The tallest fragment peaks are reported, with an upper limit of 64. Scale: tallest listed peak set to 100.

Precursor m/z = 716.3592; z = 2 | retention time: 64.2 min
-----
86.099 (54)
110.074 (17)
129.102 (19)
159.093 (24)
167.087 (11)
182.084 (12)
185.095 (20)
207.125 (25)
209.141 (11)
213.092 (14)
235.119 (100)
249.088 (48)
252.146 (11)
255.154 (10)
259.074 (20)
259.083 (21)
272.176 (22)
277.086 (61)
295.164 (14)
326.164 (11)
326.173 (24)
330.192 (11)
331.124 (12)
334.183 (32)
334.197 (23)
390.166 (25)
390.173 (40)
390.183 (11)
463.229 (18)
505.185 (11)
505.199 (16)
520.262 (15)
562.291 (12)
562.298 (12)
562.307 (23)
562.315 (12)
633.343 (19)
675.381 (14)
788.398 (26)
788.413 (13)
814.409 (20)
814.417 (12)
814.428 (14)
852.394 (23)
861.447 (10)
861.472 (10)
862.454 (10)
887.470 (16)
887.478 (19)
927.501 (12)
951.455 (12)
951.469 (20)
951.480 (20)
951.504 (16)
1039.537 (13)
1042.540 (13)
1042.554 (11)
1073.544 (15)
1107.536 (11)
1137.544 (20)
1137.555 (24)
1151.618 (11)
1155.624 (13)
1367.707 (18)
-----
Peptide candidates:
* M(ox)EIDIPHVWLY [0.99]
Modifications: oxidation on M1; Theoretical neutral mass: 1430.6904 Da; Precursor mass error: +9.4 ppm; Matched intensity: 41%; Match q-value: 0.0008; Source protein: Eukaryotic translation initiation factor 4 gamma 1 (EIF4G1, Q04637); Position in protein: 1329-1339; Protein's organism: Homo sapiens; Precursor neutral mass: 1430.704 Da; Order not shown by the fragments: M1-E2, P6-H7
Assigned peaks: 86.10 (Imm-L/I); 110.07 (Imm-H); 159.09 (Imm-W); 182.08 (y1); 249.09 (a2); 259.07 (b2-H2O); 277.09 (b2); 295.16 (y2); 326.17 (b3-CH4SO); 390.17 (b3); 463.23 (internal-DIPH); 505.20 (b4); 562.31 (y4-H2O); 788.40 (b7-CH4SO); 814.43 (y6); 852.39 (b7); 887.47 (b8-CH4SO); 927.50 (y7); 951.46 (b8); 1042.54 (y8); 1073.54 (b9-CH4SO); 1137.54 (b9); 1155.62 (y9)

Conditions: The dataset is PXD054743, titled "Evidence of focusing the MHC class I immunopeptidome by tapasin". The sample analysed here came from Homo sapiens. Sample details: strain: LCL 721.220; material: B-lymphoblast cell line; genotype: HLA-B*44:02 with tapasin; extract: MHC class I immunoaffinity purified peptides, acid eluted; fraction: 7. Protease digestion: not performed. The instrument used was TripleTOF 5600.